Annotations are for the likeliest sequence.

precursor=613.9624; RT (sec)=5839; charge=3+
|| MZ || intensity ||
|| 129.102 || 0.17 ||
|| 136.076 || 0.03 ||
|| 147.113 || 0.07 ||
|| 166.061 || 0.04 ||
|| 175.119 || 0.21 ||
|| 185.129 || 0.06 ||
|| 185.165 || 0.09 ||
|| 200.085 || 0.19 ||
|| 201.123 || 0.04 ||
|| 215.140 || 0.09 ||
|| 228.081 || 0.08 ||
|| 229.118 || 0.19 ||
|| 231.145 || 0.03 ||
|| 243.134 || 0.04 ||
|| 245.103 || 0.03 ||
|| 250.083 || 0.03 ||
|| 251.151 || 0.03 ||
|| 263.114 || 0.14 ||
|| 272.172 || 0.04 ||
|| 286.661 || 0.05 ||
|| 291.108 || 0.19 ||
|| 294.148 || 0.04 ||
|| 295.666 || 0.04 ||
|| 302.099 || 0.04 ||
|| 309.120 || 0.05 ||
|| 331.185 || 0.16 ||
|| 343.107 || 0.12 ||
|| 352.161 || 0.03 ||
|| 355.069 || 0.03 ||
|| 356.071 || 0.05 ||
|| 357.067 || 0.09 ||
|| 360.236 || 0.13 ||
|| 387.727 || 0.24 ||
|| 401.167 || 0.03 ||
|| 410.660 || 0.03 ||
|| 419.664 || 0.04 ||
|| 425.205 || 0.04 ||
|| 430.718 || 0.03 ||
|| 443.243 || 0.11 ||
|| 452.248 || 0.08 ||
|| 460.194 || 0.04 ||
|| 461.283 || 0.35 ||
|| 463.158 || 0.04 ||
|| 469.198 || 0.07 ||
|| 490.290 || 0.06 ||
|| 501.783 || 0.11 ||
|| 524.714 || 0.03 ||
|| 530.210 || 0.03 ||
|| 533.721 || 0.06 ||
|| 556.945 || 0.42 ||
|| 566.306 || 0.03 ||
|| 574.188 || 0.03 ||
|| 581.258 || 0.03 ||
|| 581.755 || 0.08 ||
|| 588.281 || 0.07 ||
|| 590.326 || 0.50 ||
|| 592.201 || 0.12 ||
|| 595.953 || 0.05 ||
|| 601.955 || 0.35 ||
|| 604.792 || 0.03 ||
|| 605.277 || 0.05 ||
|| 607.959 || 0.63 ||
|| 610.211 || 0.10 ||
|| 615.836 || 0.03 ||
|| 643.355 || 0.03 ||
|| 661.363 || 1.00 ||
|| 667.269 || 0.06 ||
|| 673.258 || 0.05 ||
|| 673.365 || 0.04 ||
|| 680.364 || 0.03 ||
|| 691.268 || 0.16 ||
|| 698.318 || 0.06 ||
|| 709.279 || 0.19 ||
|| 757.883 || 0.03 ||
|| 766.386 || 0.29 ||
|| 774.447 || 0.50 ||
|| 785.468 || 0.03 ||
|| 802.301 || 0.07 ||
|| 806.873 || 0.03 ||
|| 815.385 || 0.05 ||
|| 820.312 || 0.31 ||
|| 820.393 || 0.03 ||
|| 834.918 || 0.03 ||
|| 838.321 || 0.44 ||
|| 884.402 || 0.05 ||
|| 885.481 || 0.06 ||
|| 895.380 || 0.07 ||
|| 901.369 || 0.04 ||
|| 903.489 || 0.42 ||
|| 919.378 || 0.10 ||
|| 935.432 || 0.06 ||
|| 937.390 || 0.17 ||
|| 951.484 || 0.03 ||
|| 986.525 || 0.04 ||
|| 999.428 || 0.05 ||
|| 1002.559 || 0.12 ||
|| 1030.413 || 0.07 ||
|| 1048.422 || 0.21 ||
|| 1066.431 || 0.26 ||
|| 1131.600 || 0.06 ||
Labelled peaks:
175.12	y1
360.24	y3
461.28	y4
231.15	y4²⁺
590.33	y5
295.67	y5²⁺
661.36	y6
331.19	y6²⁺
774.45	y7
387.73	y7²⁺
903.49	y8
452.25	y8²⁺
1002.56	y9
501.78	y9²⁺
1131.60	y10
566.31	y10²⁺
615.84	y11²⁺
680.36	y12²⁺
766.39	y14²⁺
834.92	y15²⁺
556.95	y15³⁺
309.12	b2
610.21	b5
709.28	b6
838.32	b7
419.66	b7²⁺
937.39	b8
469.20	b8²⁺
1066.43	b9
533.72	b9²⁺
286.66	y5-H2O²⁺
643.36	y6-H2O
885.48	y8-H2O
443.24	y8-H2O²⁺
291.11	b2-H2O
463.16	b4-H2O
592.20	b5-H2O
691.27	b6-H2O
820.31	b7-H2O
410.66	b7-H2O²⁺
919.38	b8-H2O
460.19	b8-H2O²⁺
1048.42	b9-H2O
524.71	b9-H2O²⁺
581.26	b10-H2O²⁺
607.96	precursor-H2O³⁺
185.13	internal-LA
201.12	internal-EV-CO
215.14	internal-EL-CO
229.12	internal-EV
243.13	internal-EL
302.10	internal-GDE
401.17	internal-GDEV
Candidate peptides: {"(ac)-EHGDEVEVELAETGKR": "likely"}
Observed mass: 1838.865 Da

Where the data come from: Origin (species): Drosophila melanogaster. The sample: strain: S2R+; material: cells; genotype: control knockdown (lacZ dsRNA). Digestion enzyme: trypsin. The instrument in this experiment was Q Exactive Plus; ions were fragmented by HCD.